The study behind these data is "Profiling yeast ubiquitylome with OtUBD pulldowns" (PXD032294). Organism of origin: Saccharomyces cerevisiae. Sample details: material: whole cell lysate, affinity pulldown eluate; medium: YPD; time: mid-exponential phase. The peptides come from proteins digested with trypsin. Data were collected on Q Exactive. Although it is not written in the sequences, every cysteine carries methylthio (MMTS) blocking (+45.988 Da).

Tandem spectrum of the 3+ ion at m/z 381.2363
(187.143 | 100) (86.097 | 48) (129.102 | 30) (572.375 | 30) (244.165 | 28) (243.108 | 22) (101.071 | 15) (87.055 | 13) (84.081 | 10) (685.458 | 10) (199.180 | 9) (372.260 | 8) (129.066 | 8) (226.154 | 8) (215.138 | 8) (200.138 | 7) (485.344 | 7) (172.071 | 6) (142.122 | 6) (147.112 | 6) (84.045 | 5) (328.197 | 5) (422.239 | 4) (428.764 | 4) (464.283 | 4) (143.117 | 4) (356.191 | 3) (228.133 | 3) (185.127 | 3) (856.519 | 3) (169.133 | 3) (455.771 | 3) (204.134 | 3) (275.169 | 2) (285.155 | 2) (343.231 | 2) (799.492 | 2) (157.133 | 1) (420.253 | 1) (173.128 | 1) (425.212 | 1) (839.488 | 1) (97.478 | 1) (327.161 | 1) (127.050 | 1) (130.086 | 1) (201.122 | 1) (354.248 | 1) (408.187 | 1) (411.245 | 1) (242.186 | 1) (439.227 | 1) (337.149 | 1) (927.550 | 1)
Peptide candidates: {"TIAGNLSIKPK": "very strong, 99%"}
Matched intensity: 89%; Bond coverage: 9 of 10; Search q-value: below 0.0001; Species: Saccharomyces cerevisiae; Stretches of unproven order: T1-I2
Assignments:
* 187.143 = a2
* 86.097 = L/I immonium
* 129.102 = y1-H2O
* 572.375 = y5
* 244.165 = y2
* 243.108 = internal AGN
* 101.071 = internal AG-CO
* 87.055 = N immonium
* 84.081 = K-NH3 immonium
* 685.458 = y6
* 372.260 = y3
* 129.066 = internal AG
* 226.154 = y2-H2O
* 215.138 = b2
* 200.138 = internal NL-CO
* 485.344 = y4
* 172.071 = internal GN
* 147.112 = y1
* 428.764 = y8(2+)
* 464.283 = y9(2+)
* 356.191 = internal IAGN
* 228.133 = internal NL
* 185.127 = internal IA
* 856.519 = y8
* 455.771 = y9-NH3(2+)
* 285.155 = internal GNL
* 343.231 = y6(2+)
* 799.492 = y7
* 157.133 = internal IA-CO
* 420.253 = y8-NH3(2+)
* 173.128 = internal LS-CO
* 839.488 = y8-NH3
* 130.086 = y1-NH3
* 201.122 = internal LS
* 354.248 = y3-H2O
* 242.186 = internal IK
* 439.227 = b5-H2O
* 927.550 = y9